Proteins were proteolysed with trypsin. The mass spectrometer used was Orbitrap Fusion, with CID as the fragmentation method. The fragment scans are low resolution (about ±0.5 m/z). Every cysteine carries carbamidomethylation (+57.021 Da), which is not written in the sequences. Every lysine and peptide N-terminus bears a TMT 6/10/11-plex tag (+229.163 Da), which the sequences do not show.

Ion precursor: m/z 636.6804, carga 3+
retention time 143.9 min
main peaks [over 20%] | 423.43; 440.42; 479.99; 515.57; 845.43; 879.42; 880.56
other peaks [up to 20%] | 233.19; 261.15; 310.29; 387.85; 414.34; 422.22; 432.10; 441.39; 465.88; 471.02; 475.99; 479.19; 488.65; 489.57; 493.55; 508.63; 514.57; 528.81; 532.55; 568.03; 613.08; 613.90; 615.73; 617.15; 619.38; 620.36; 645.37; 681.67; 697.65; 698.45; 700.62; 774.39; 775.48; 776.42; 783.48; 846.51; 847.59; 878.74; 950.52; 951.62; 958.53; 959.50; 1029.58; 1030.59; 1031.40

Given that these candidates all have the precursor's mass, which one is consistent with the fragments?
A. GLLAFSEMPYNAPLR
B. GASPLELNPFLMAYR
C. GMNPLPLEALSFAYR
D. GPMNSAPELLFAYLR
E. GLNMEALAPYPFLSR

E = GLNMEALAPYPFLSR. Counting the matched b and y ions gives 1 for A, 1 for B, 3 for C, 2 for D and 15 for E.

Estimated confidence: 0.99
Peaks accounted for: 387.85: b5(2+), 423.43: b6(2+), 440.42: y7(2+), 475.99: y8(2+), 479.99: b7(2+), 515.57: b8(2+), 619.38: y5, 620.36: y5 isotope, 645.37: b4, 774.39: b5, 775.48: b5 isotope, 845.43: b6, 846.51: b6 isotope, 879.42: y7, 950.52: y8, 958.53: b7, 959.50: b7 isotope, 1029.58: b8, 1030.59: b8 isotope